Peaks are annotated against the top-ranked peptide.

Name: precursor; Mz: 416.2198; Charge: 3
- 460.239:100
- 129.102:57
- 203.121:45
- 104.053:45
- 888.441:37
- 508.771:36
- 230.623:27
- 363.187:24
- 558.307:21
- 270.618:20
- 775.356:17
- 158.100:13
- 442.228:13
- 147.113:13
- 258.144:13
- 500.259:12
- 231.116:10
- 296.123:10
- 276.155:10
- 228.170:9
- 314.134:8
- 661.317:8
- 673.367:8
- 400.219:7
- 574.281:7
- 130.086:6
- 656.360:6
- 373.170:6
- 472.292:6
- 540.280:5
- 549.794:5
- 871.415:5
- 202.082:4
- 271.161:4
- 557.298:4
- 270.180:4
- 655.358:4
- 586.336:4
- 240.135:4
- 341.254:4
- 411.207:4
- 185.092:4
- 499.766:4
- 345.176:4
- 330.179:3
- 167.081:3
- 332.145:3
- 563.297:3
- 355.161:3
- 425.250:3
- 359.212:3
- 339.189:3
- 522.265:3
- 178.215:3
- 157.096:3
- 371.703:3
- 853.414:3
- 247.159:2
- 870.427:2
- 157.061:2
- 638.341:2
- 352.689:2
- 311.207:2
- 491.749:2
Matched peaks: {"104.053": "immonium M", "129.102": "y1-18", "130.086": "y1-17", "147.113": "y1", "157.096": "int PS-28", "167.081": "int PS-18", "185.092": "int PS", "202.082": "int NS", "203.121": "a2", "228.170": "int VK", "230.623": "y4^2", "231.116": "b2", "258.144": "y2-18", "276.155": "y2", "296.123": "int PSE-18", "314.134": "int PSE", "341.254": "int VKL", "345.176": "y3-18", "359.212": "b3", "363.187": "y3", "442.228": "y4-18", "460.239": "y4", "472.292": "b4", "499.766": "y9-18^2", "500.259": "y9-17^2", "508.771": "y9^2", "549.794": "y10-17^2", "558.307": "y10^2", "574.281": "y5", "586.336": "b5", "655.358": "b6-18", "661.317": "y6", "673.367": "b6", "775.356": "y7", "870.427": "y8-18", "871.415": "y8-17", "888.441": "y8"}
Candidate: MVKLNSNPSEK
Conf.: very strong, 99%
PTMs: none; Monoisotopic mass: 1245.6387 Da; Error: -0.9 ppm; Matched intensity: 83%; Bonds covered: 10 of 10

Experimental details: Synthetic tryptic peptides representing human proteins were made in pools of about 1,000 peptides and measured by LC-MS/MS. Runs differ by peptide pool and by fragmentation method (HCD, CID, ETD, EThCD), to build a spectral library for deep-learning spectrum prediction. Sample details: run type: standard; material: synthetic tryptic peptide pool. Tandem mass spectra were obtained on Orbitrap Fusion ETD by means of HCD fragmentation. The sample consists of synthetic peptides.